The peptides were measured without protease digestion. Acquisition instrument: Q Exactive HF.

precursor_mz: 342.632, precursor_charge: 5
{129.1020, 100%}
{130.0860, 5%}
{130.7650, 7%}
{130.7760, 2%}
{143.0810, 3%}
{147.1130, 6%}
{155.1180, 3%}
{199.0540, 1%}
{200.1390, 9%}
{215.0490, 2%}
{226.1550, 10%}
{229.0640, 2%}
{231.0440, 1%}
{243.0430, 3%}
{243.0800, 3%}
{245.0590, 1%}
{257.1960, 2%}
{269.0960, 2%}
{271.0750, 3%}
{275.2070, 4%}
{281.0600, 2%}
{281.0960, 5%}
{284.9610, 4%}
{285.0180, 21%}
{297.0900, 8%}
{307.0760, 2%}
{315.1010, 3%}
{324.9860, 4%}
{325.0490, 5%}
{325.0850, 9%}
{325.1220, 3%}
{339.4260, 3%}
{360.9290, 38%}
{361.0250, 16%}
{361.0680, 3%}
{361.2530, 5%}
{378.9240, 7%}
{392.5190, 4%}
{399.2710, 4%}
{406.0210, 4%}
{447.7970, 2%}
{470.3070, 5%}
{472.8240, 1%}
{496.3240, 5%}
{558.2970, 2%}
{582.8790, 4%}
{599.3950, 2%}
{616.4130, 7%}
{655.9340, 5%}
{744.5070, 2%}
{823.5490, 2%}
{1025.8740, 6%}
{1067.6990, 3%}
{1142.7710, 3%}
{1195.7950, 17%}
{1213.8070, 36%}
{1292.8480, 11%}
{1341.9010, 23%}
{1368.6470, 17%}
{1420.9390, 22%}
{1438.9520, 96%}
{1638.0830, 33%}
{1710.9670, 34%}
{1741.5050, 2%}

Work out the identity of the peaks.
129.1020 is y1-H2O; 130.0860 is y1-NH3; 147.1130 is y1; 200.1390 is b2; 257.1960 is y2-H2O; 275.2070 is y2; 399.2710 is b4; 447.7970 is b9(2+); 496.3240 is b5; 616.4130 is y6; 655.9340 is y13(2+); 744.5070 is y7; 1213.8070 is y12; 1292.8480 is b13; 1438.9520 is y14

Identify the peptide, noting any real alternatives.
KAAKPKAAKAKKAAAKK
P(correct): 0.98
Alternative assignments: n/a

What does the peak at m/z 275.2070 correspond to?
It is y2 at m/z 275.2070: the last 2 residues (KK), charge 1+.

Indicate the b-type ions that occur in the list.
b2, b4, b5, b9 and b13.

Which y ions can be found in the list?
y1, y2, y6, y7, y12, y13 and y14.

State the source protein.
Histone H1.5 (H1-5, P16401), residues 209 to 225.